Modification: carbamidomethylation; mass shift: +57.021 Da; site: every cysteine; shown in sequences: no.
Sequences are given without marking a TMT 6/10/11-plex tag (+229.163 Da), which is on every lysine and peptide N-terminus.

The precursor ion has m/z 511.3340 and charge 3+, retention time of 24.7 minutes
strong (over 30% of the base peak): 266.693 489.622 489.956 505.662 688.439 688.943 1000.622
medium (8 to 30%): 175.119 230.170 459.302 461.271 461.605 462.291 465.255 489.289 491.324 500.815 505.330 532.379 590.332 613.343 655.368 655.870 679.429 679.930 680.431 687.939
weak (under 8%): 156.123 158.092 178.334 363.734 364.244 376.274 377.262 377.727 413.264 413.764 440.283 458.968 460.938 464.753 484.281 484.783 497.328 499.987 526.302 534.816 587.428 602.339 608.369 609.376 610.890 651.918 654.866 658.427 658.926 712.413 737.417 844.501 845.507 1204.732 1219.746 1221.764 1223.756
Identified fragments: 158.092 (y1-NH3); 175.119 (y1); 230.170 (whole tag); 266.693 (y2(2+)); 500.815 (b5(2+)); 505.330 (precursor-H2O(3+)); 505.662 (precursor-NH3(3+)); 532.379 (y2); 587.428 (b1); 1000.622 (b5)
Top hit: KANLDKR [80%]
Neutral mass: 1530.980 Da

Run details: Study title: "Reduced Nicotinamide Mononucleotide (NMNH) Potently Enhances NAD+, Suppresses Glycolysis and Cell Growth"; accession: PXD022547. The sample was prepared from Homo sapiens. Sample conditions: material: cultured cells. The proteins had been digested by trypsin. Spectra from Orbitrap Fusion Lumos, fragmentation method HCD.